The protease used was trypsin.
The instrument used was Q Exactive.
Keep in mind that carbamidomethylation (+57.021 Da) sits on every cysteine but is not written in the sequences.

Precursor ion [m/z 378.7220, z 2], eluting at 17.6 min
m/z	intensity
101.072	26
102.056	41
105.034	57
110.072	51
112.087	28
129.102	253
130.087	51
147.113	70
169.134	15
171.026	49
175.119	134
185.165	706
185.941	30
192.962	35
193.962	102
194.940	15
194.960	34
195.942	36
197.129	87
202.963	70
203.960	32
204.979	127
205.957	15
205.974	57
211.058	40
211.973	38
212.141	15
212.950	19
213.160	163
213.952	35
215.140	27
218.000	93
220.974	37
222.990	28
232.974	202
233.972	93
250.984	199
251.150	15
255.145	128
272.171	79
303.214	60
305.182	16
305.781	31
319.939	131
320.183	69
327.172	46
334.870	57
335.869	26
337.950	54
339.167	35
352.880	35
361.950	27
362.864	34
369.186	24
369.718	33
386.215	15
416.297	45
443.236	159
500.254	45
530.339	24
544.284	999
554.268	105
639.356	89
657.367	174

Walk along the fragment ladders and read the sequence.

The 2+ precursor at m/z 378.7220 corresponds to a neutral mass of 755.429 Da.

y series, C-terminal residue first, counted from water plus a proton (19.018):
y1 175.119: +156.101 = R
y2 272.171: +97.052 = P
y3 386.215: +114.044 = N
y4 443.236: +57.021 = G
y5 544.284: +101.048 = T
y6 657.367: +113.083 = L/I
Delta (MH+ - last y): 99.07 = V

So the match is VLTGNPR, and its mass works out to 755.429 Da. Caveat: nothing in these steps tells L from I.

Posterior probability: 99%
Explained peaks:
y5: 544.284
a2: 185.165
y6: 657.367
b2: 213.160
y4: 443.236
y1: 175.119
y2-NH3: 255.145
y6-H2O: 639.356
int(LT-H2O): 197.129
y2: 272.171
y6-H2O++: 320.183
prec-H2O++: 369.718
R-NH3 immonium: 112.087
int(LT): 215.140
y3-NH3: 369.186
y3: 386.215